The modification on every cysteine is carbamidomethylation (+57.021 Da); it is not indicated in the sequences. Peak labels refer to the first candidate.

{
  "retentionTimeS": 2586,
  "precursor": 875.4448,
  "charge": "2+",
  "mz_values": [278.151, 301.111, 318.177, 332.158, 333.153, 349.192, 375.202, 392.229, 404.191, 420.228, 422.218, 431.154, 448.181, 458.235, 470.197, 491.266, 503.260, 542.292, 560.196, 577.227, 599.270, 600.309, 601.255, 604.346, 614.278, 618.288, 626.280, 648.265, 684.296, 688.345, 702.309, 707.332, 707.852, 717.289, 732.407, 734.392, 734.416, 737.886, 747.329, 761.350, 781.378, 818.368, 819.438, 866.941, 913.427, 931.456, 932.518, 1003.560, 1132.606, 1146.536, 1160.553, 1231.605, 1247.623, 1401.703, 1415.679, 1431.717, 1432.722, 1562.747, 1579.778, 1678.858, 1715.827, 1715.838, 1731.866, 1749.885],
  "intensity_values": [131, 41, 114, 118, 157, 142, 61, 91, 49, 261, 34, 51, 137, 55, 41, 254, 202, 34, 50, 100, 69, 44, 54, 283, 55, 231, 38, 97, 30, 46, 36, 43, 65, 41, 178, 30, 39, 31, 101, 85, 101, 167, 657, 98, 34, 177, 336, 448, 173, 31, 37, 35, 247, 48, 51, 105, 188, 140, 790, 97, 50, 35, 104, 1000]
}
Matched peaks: y2 +MK (278.151) | y3 +A (349.192) | y4 +A (420.228) | y5 +A (491.266) | y6 +L (604.346) | y7 +Q (732.407) | y8 +S (819.438) | y9 +L (932.518) | y10 +A (1003.560) | y11 +E (1132.606) | y12 +D (1247.623) | y13^2 +Q (688.345) | y14 +G (1432.722) | y15 +F (1579.778) | y16 +V (1678.858) | b3 +AVF (318.177) | b4 +G (375.202) | b5 +Q (503.260) | b6 +D (618.288) | b7 +E (747.329) | b8 +A (818.368) | b9 +L (931.456) | b11 +SQ (1146.536) | b14 +LAA (1401.703) | y3-17 (332.158) | y14-17 (1415.679) | y14-18^2 (707.852) | y15-17 (1562.747) | y15-18^2 (781.378) | b6-17 (601.255) | b9-18 (913.427) | precursor-17^2 (866.941) | precursor (1749.885) | internal FGQ (333.153) | internal FGQD (448.181)
ID: AVFGQDEALSQLAAAMK (confident)
Elemental formula: C76H124N20O25S
Precursor error: -1.0 ppm
Bonds covered: 15 of 16
Species: Caulobacter vibrioides
Measured neutral mass: 1748.875 Da
Stretches of unproven order: M16-K17

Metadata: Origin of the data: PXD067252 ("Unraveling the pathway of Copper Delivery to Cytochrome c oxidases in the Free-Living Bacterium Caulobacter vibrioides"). Sample: Caulobacter vibrioides NA1000. Experimental condition: strain: NA1000; material: whole cells. The peptides result from digestion with trypsin. These spectra were measured on timsTOF Pro.